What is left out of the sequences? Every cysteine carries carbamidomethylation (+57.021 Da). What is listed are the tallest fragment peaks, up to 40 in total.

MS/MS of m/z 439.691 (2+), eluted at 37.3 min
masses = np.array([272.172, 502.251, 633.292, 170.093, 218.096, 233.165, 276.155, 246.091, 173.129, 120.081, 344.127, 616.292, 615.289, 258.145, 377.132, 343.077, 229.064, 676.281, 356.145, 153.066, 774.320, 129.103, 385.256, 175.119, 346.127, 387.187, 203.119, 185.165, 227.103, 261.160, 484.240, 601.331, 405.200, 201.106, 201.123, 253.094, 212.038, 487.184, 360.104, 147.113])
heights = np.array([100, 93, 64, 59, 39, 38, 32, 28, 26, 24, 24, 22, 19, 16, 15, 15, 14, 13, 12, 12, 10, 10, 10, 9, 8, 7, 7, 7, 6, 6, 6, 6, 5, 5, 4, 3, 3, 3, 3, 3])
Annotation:
y1 +K 147.113
y2 +E 276.155
y3 +E 405.200
y4 +P 502.251
y5 +M 633.292
b2 +NM 246.091
b3 +M 377.132
y1-H2O 129.103
y2-H2O 258.145
y3-H2O 387.187
y4-H2O 484.240
b2-NH3 229.064
b3-NH3 360.104
a2 218.096
internal PE 227.103
internal PEE 356.145
internal MPEE 487.184
Best candidate: NMMPEEK
Probability: 99%
Mods: none
Molecular formula: C35H59N9O13S2
Calculated mass: 877.3674 Da
Precursor neutral mass: 877.367 Da

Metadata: Species: Homo sapiens. Fragmentation type: HCD.